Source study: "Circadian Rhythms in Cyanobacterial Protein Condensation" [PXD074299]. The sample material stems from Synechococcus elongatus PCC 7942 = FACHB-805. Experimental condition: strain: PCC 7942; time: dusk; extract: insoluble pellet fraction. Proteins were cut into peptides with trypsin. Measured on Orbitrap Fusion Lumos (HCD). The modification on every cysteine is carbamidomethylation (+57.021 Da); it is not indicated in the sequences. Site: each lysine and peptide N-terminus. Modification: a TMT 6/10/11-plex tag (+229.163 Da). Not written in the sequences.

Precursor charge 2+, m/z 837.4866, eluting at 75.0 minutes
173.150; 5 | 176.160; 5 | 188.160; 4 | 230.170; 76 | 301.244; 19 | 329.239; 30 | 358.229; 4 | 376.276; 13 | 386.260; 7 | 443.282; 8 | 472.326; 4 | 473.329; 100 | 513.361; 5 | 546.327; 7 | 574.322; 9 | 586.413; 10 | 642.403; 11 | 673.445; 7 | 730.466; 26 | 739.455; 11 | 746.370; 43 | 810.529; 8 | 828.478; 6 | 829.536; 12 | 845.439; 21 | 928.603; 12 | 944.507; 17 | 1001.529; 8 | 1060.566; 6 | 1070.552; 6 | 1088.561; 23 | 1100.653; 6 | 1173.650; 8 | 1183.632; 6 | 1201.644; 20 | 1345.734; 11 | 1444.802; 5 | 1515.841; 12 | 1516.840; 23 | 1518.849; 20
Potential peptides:
- VGGMGDVVGSLPK [very strong]
Monoisotopic mass: 1672.9588 Da; Matched intensity: 82%; Observed mass: 1672.959 Da
Annotation: 230.17 = whole tag | 301.24 = a1 | 329.24 = b1 | 376.28 = y1 | 386.26 = b2 | 443.28 = b3 | 473.33 = y2 | 546.33 = a4 | 574.32 = b4 | 586.41 = y3 | 673.45 = y4 | 730.47 = y5 | 746.37 = b6 | 828.48 = precursor-H2O++ | 829.54 = y6 | 845.44 = b7 | 928.60 = y7 | 944.51 = b8 | 1001.53 = b9 | 1060.57 = a10 | 1070.55 = b10-H2O | 1088.56 = b10 | 1100.65 = y9 | 1173.65 = a11 | 1183.63 = b11-H2O | 1201.64 = b11 | 1345.73 = y12